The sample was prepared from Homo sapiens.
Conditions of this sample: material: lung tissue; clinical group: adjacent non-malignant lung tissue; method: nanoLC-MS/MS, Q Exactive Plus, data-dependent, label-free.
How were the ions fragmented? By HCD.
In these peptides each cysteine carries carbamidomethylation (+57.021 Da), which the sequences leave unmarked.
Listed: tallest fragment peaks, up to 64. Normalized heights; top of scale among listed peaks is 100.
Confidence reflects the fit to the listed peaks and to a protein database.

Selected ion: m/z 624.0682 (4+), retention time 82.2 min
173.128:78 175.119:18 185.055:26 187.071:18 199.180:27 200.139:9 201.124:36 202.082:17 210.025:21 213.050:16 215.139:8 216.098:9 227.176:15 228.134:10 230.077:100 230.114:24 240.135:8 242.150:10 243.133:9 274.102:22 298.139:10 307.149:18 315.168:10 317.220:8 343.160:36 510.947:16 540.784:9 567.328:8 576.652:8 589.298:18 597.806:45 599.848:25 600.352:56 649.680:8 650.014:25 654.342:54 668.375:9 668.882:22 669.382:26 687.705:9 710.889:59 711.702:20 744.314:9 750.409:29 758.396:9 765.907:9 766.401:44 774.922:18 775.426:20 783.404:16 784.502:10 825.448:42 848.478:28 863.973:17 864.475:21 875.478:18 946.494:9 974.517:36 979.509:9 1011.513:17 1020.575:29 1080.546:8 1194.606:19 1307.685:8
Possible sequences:
- DNLQSGEVTQLLNTMGHHTVGLK with an M+1 precursor: strong, 90%
Modified residues: none; Monoisotopic mass: 2491.2489 Da; Matched intensity: 61%; Backbone bonds with an ion: 13 of 22; From protein: Neuroblast differentiation-associated protein AHNAK (AHNAK, Q09666); Location: 63-85; Neutral mass: 2492.244 Da (M+1 peak)
Labelled peaks:
317.220 → y3 +GLK
848.478 → y8
979.509 → y9 +M
1080.546 → y10 +T
540.784 → y10^2
1194.606 → y11 +N
597.806 → y11^2
1307.685 → y12 +L
654.342 → y12^2
710.889 → y13^2 +L
774.922 → y14^2 +Q
825.448 → y15^2 +T
1011.513 → y19^2
230.077 → b2 +DN
343.160 → b3 +L
744.314 → b7
589.298 → y11-NH3^2
765.907 → y14-H2O^2
766.401 → y14-NH3^2
213.050 → b2-NH3
202.082 → a2
315.168 → a3
173.128 → int(VT-CO)
187.071 → int(GE)
199.180 → int(LL-CO)
200.139 → int(NL-CO)
201.124 → int(VT)
216.098 → int(QS)
227.176 → int(LL)
228.134 → int(NL)
230.114 → int(TQ)
242.150 → int(LQ)
274.102 → int(SGE)
775.426 → y14^2 13C